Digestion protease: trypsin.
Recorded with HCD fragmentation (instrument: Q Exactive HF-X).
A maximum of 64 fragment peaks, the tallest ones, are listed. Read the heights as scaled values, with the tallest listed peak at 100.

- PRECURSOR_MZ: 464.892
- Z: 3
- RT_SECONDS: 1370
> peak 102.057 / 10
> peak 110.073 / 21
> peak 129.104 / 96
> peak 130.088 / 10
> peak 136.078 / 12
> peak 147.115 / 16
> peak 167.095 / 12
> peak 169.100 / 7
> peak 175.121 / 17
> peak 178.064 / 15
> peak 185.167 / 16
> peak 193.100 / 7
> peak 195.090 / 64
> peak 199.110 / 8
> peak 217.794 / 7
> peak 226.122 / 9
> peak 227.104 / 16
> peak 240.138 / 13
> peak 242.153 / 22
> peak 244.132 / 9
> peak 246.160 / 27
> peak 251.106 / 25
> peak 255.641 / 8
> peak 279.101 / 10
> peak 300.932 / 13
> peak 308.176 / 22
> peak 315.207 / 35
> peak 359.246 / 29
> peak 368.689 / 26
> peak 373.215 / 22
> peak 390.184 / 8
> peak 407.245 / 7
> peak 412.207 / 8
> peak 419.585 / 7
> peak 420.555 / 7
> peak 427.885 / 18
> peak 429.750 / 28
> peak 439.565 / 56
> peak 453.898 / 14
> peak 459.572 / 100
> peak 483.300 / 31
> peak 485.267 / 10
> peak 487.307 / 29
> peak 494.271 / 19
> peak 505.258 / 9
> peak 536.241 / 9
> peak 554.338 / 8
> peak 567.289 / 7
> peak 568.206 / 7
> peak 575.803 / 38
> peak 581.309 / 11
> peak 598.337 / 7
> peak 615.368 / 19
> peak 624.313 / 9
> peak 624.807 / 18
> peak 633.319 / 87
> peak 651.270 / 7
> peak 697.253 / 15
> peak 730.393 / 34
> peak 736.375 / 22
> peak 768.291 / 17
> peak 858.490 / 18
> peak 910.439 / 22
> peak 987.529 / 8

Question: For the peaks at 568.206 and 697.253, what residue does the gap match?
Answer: Between the peaks lies a gap of 129.047, matching glutamate (E), for which the residue mass is 129.043.

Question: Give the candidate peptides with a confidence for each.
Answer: GHEEDEAAAPAPAK
Estimated confidence: 99%

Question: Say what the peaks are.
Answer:
102.057	imm(E)
110.073	imm(H)
129.104	y1-H2O
130.088	y1-NH3
147.115	y1
167.095	a2
195.090	b2
242.153	y5^2+
315.207	y3
483.300	y5
554.338	y6
568.206	b5
697.253	b6
768.291	b7